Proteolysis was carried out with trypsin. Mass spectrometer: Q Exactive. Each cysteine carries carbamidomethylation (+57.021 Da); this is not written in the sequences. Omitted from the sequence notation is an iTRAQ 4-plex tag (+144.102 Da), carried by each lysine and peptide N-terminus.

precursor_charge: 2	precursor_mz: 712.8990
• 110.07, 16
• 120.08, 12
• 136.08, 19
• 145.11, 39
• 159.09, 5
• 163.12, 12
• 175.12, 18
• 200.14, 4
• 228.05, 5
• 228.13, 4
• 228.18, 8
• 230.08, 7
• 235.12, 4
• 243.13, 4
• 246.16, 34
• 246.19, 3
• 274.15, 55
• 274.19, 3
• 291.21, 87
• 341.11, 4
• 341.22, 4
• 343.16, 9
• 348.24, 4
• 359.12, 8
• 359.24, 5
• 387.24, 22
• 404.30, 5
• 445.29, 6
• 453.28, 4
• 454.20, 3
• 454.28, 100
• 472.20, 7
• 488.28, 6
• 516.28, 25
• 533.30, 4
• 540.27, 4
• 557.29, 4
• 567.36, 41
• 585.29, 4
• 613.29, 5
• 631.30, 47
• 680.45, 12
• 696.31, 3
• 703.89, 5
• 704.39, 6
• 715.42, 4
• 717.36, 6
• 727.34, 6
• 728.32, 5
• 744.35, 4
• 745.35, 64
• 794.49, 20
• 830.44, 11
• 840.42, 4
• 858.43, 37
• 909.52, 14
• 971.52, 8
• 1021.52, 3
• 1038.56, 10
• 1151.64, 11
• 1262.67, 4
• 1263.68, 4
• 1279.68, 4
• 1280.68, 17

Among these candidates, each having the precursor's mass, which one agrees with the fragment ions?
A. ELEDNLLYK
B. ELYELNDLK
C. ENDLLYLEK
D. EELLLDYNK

A, sequence ELEDNLLYK.

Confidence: 0.99
Matched peaks: 454.28 -> y2+, 291.21 -> y1+, 745.35 -> b5+, 274.15 -> b1+, 631.30 -> b4+, 567.36 -> y3+, 145.11 -> whole tag, 858.43 -> b6+, 246.16 -> a1+, 516.28 -> b3+, 387.24 -> b2+, 794.49 -> y5+, 136.08 -> imm. Y, 909.52 -> y6+, 680.45 -> y4+, 1151.64 -> y8+, 830.44 -> a6+, 1038.56 -> y7+, 343.16 -> DNL internal, 971.52 -> b7+, 359.12 -> EDN internal, 472.20 -> LEDN internal, 230.08 -> DN internal, 717.36 -> a5+, 488.28 -> a3+, 727.34 -> b5-H2O+, 704.39 -> precursor-NH3++, 728.32 -> b5-NH3+, 613.29 -> b4-H2O+, 703.89 -> precursor-H2O++, 359.24 -> a2+, 341.11 -> EDN-H2O internal, 228.13 -> NL internal, 243.13 -> LE internal, 840.42 -> b6-H2O+, 341.22 -> NLL internal, 200.14 -> NL-CO internal, 274.19 -> y1-NH3+, 1021.52 -> y7-NH3+